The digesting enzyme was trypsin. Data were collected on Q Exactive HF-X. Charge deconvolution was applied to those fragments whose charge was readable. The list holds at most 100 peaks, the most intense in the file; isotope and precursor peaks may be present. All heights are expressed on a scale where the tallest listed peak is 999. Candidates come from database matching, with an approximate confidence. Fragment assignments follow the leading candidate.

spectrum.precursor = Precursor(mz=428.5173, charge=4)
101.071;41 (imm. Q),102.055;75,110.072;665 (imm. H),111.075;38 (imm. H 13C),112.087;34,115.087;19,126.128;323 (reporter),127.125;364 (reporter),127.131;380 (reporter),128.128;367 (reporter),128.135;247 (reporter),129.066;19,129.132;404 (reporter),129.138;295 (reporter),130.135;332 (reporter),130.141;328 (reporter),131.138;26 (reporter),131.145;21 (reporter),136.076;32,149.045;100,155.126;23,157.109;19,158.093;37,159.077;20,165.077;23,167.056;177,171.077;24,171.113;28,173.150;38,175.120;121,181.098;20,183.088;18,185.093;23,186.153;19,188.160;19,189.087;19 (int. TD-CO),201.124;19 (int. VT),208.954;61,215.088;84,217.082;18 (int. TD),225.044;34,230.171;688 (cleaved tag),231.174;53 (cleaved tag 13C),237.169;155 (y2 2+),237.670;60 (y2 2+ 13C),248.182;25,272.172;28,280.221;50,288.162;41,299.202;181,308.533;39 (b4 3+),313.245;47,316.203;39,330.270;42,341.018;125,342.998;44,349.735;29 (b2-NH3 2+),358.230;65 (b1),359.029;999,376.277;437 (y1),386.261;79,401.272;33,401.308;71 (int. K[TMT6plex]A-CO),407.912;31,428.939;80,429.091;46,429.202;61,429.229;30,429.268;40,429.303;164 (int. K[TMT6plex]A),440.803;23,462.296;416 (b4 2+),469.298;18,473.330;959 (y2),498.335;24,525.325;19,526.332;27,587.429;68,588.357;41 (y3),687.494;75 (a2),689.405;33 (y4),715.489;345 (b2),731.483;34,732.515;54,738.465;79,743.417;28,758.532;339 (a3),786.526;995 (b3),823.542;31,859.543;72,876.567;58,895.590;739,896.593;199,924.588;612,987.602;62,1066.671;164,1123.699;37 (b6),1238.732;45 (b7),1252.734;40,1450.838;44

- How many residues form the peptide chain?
  It contains 9 residues.

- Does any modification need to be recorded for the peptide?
  Yes, it is modified: a TMT 6/10/11-plex tag on the N-terminus, a TMT 6/10/11-plex tag on K2 and a TMT 6/10/11-plex tag on K9.

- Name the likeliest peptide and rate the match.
  #1 [TMT6plex]-QK[TMT6plex]AHVTDPK[TMT6plex]	0.99

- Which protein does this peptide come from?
  Nesprin-2 (SYNE2, Q8WXH0), residues 6685 to 6693.

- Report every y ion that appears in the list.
  y1, y2, y3 and y4.